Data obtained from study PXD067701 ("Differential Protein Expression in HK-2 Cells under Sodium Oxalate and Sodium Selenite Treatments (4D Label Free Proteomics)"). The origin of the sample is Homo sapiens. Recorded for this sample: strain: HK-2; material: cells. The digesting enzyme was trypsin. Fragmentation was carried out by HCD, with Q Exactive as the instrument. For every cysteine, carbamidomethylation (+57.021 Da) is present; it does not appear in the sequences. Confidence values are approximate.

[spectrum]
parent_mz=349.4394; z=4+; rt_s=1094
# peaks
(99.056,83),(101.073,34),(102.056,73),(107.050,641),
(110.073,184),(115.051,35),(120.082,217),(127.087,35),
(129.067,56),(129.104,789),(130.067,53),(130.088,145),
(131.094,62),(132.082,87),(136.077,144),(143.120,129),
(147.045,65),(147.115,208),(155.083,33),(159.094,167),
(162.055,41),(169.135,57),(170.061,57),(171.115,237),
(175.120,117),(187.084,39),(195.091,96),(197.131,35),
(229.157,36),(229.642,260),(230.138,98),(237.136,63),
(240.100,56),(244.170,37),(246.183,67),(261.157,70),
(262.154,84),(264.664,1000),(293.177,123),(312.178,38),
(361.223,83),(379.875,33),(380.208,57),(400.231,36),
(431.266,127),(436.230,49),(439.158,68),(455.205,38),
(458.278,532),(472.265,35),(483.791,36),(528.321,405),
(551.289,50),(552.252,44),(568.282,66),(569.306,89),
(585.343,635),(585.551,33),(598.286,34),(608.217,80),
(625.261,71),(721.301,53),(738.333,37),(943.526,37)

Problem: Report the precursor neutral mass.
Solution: 1393.728 Da, obtained as 4 × (m/z − 1.00728).

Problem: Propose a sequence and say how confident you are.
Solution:
#1 AWGHDELKPVSR [99%]

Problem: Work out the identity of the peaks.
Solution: imm(E) = 102.056, imm(H) = 110.073, imm(W) = 159.094, y_1 = 175.120, y_4^2 = 229.642, y_2 = 262.154, y_3 = 361.223, y_10^3 = 379.875, y_4 = 458.278, y_8^2 = 472.265, y_10^2 = 569.306, y_8 = 943.526

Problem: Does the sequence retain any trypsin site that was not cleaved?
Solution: There are none.

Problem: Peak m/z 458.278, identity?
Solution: m/z 458.278: y_4, the last 4 residues (PVSR), charge 1+.

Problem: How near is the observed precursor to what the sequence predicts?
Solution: That is an error of +13.1 ppm, since the calculated m/z is 349.4348.